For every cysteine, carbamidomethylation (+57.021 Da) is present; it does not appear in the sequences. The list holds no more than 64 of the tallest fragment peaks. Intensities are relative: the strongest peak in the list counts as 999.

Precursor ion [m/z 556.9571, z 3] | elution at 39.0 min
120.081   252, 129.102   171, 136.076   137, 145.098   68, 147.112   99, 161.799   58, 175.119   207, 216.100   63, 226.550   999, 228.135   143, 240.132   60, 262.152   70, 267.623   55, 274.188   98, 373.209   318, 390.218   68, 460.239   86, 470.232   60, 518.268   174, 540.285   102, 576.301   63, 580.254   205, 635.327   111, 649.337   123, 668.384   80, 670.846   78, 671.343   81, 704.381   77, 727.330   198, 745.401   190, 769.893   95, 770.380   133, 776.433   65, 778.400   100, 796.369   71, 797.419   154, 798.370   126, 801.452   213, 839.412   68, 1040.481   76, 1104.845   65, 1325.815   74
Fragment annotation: 175.119 (y1+), 540.285 (y4+), 668.384 (y5+), 797.419 (y6+), 635.327 (y10++), 670.846 (y11++), 778.400 (y13++), 228.135 (b2+), 671.343 (y11++ iso1)
Peptide matches:
  INTATEEIEKDLHR (prob. 99%)
PTMs: none
Theoretical neutral mass: 1667.8479 Da
Intensity explained: 18%
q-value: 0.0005
From protein: Rab-GAP TBC domain-containing protein (FOMPIDRAFT_1023536, S8FRZ0)
Measured neutral mass: 1667.849 Da

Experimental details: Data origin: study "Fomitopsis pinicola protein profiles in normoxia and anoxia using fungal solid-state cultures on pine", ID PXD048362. Organism: Fomitopsis pinicola. Enzyme used for proteolysis: trypsin. Acquired on Orbitrap Exploris 480.